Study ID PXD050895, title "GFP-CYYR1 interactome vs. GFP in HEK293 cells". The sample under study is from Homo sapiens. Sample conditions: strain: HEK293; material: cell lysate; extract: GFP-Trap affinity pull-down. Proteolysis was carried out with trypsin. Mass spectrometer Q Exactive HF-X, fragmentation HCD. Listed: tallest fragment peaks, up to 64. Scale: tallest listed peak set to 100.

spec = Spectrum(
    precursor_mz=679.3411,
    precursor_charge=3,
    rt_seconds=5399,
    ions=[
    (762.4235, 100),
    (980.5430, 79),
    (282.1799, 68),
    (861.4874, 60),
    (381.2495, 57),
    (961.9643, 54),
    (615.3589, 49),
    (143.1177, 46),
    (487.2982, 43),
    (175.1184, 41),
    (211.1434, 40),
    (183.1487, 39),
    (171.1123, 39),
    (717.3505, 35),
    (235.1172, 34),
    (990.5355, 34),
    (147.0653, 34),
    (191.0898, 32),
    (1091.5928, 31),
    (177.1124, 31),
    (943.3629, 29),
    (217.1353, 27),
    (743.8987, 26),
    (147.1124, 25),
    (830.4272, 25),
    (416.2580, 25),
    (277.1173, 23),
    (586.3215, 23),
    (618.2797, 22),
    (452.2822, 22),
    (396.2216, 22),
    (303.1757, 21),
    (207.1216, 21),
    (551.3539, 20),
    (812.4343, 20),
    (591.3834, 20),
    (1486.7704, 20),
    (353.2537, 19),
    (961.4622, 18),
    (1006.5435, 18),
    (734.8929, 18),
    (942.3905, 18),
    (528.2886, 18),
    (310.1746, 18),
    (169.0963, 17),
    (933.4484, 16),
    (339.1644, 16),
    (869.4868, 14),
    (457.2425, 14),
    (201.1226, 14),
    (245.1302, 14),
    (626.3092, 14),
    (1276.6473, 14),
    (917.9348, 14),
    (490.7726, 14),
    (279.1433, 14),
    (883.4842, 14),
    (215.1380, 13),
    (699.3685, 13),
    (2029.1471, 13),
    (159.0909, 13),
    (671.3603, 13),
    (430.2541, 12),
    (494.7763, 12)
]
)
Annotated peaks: 147.1124 -> y1 +K | 310.1746 -> y2 +Y | 457.2425 -> y3 +F | 699.3685 -> y5 +LE | 883.4842 -> y7 +AL | 980.5430 -> y8 +P | 490.7726 -> y8^2 | 961.4622 -> y16^2 | 171.1123 -> b2 +IG | 942.3905 -> b8 | 143.1177 -> a2 | 961.9643 -> y16^2 isotope
Potential peptides:
1) IGDQEFDHLPALLEFYK at M+1 (uncertain)
2) IGDQ(deam)EFDHLPALLEFYK (outside chance)
Protein match: Crk-like protein (CRKL, P46109)
Taxon: Homo sapiens
Neutral mass: 2035.001 Da (M+1 peak)